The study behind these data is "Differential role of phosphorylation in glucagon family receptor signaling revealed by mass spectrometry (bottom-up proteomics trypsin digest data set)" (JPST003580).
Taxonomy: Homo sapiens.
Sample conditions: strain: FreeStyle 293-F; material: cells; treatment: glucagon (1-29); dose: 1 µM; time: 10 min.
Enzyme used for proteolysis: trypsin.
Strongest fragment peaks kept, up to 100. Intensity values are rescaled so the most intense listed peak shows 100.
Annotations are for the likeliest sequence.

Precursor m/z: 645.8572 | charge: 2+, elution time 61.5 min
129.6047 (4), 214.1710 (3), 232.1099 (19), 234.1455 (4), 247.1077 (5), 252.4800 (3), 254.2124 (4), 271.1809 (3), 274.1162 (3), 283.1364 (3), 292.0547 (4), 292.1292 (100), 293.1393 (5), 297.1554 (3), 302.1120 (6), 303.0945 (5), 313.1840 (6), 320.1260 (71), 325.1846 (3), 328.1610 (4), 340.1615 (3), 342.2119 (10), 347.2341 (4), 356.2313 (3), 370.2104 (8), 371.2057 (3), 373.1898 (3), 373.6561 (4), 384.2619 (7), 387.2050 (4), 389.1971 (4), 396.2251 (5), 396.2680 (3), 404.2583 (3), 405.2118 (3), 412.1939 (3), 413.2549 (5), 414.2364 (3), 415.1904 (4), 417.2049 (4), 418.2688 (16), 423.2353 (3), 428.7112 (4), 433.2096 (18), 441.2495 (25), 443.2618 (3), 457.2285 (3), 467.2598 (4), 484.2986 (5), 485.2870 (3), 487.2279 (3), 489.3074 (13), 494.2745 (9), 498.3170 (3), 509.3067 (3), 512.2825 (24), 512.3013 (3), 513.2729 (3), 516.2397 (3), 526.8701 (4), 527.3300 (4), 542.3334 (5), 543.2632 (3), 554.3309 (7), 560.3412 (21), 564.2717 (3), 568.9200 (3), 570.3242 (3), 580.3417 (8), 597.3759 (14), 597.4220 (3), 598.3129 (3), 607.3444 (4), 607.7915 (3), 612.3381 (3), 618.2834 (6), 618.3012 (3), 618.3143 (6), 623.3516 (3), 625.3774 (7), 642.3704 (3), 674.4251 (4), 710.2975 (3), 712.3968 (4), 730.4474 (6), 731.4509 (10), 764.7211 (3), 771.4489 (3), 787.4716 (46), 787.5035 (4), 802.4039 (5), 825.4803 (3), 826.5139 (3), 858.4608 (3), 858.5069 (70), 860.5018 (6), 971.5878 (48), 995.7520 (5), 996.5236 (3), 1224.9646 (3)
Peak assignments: [(234.1455, "y2+ +SK"), (347.2341, "y3+ +I"), (418.2688, "y4+ +A"), (489.3074, "y5+ +A"), (560.3412, "y6+ +A"), (730.4474, "y8+ +GI"), (787.4716, "y9+ +G"), (858.5069, "y10+ +A"), (971.5878, "y11+ +L"), (320.1260, "b2+ +(+57.02)-DF"), (433.2096, "b3+ +L"), (618.2834, "b6+ +AGG"), (802.4039, "b8+ +IA"), (542.3334, "y6-H2O+"), (302.1120, "b2-H2O+"), (415.1904, "b3-H2O+"), (543.2632, "b5-H2O+"), (292.1292, "a2+"), (405.2118, "a3+")]
Top hit: (+57.02)-DFLAGGIAAAISK
How sure: 60%
Also possible: D(+57.02)FLAGGIAAAISK 10%; anything else 30%